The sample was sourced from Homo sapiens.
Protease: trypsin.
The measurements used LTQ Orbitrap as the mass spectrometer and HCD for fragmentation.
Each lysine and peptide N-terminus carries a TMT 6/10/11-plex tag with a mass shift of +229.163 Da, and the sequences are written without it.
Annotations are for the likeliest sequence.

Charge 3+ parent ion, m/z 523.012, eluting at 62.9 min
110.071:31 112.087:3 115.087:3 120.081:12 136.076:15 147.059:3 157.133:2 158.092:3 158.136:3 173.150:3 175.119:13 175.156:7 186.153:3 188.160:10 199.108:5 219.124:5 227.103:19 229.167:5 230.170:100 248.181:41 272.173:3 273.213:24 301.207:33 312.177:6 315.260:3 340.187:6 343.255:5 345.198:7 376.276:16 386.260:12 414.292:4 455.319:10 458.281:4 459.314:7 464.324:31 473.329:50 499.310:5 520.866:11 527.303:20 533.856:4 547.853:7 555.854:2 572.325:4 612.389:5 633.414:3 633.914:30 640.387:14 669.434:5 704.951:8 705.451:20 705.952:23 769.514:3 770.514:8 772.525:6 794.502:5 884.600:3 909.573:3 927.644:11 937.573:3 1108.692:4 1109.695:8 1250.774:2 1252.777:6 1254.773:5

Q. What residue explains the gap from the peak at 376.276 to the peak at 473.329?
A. It works out to 97.053, which fits proline (P) (residue mass 97.053).

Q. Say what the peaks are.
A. 230.170: whole tag | 273.213: a1 | 301.207: b1 | 340.187: internal-PEL | 376.276: y1 | 455.319: y2-H2O | 464.324: y4++ | 473.329: y2 | 499.310: a3 | 520.866: y5++ | 527.303: b3 | 547.853: b6++ | 612.389: a4 | 633.914: y7++ | 640.387: b4 | 794.502: internal-PELPK | 927.644: y4

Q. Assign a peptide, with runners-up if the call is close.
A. APELPKPK
P(correct): 99%